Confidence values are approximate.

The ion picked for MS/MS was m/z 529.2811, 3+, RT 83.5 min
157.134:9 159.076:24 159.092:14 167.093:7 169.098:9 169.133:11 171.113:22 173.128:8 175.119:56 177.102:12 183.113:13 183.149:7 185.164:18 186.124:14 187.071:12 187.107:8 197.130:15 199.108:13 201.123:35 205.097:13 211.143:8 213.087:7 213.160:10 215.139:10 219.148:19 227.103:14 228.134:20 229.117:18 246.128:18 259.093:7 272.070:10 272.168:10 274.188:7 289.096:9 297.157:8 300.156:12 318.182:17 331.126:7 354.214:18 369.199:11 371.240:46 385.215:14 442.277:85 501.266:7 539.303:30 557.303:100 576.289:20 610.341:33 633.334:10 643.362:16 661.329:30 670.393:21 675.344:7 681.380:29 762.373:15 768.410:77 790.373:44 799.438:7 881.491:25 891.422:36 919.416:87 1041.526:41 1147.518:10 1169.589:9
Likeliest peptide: LGFVQC(cam)ISAAGLH(cam)R
Chance of being right: 0.90
Mods: carbamidomethylation on C6 and carbamidomethylation on H13
Molecular formula: C69H112N22O19S
Monoisotopic mass: 1584.8195 Da
Error: +1.3 ppm
Backbone bonds with an ion: 11 of 13
Protein: Hydrolase, alpha/beta fold family (Rmet_1157, Q1LP83)
Protein positions: 7-20
Species: Cupriavidus metallidurans
Precursor neutral mass: 1584.821 Da
Stretches of unproven order: L1-G2, G11-L12
Ions assigned: 175.12 (y1); 369.20 (y2); 539.30 (y4); 610.34 (y5); 681.38 (y6); 768.41 (y7); 881.49 (y8); 1041.53 (y9); 1169.59 (y10); 171.11 (b2); 318.18 (b3); 576.29 (y10-H2O^2)

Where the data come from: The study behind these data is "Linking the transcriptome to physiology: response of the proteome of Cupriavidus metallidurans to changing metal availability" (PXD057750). organism=Cupriavidus metallidurans CH34. Sample details: medium: Tris-buffered mineral salt medium with sodium gluconate. The protein sample was treated with trypsin for digestion. Setup: Orbitrap Exploris 480, HCD.